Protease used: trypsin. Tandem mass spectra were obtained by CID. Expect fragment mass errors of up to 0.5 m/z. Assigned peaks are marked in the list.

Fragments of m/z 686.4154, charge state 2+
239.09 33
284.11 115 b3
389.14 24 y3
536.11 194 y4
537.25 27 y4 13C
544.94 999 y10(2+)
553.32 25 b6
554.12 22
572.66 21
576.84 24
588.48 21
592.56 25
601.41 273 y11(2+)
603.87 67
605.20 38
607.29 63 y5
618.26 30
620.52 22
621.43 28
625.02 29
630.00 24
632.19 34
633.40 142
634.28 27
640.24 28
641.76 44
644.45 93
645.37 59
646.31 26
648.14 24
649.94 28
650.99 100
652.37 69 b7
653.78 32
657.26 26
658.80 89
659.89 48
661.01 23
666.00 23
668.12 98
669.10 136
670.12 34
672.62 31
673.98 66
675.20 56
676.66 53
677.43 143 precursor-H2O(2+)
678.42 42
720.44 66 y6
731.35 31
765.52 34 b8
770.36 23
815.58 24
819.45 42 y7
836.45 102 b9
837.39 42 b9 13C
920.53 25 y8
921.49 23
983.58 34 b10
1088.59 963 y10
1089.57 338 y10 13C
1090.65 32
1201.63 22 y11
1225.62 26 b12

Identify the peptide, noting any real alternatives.
GIIPATVLAFLEK
How sure: confident, 99%
Other possibilities: none

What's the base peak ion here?
The ion y10(2+) gives the peak at m/z 544.94; it corresponds to the last 10 residues (PATVLAFLEK), charge 2+.

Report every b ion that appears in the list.
b3, b6, b7, b8, b9, b10 and b12.

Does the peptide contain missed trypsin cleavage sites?
Missed cleavages: none.

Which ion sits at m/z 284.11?
What appears at m/z 284.11 is b3, namely the first 3 residues (GII), charge 1+.